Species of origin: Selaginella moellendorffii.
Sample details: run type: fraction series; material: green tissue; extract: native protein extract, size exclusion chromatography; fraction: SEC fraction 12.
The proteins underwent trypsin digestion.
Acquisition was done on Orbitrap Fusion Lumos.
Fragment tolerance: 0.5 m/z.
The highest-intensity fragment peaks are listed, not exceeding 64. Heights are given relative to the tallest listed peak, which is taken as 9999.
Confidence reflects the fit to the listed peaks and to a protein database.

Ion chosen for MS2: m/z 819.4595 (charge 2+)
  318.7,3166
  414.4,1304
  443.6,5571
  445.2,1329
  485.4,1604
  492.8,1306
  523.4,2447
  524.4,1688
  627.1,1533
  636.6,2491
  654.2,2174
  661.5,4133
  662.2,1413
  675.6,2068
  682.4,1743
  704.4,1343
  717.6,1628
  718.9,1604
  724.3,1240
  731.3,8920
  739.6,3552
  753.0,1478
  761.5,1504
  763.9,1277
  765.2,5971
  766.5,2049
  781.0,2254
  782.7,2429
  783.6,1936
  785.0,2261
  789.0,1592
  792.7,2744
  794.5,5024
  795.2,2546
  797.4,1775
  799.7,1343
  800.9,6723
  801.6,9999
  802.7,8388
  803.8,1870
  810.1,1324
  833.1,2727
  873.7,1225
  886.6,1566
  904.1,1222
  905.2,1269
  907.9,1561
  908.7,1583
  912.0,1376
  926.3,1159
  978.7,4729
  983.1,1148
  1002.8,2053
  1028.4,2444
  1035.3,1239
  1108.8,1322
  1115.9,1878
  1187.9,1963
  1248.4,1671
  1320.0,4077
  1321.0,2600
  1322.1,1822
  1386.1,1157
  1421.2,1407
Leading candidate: (pyro)-QGVALALEAAADILTAK
Confidence in the match: 0.99
Chemical formula: C73H124N18O24
Error: +0.5 ppm
Matched intensity: 20%
Bond coverage: 6 of 16
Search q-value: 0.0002
Precursor neutral mass: 1636.904 Da
Order taken from the database: Q1-A6, D12-L14, T15-K17
Matched peaks:
731.3 → y7
978.7 → b11
1320.0 → b14
1321.0 → b14 isotope
636.6 → b7
523.4 → b6
1002.8 → y10
1115.9 → y11
414.4 → y4-H2O
873.7 → y9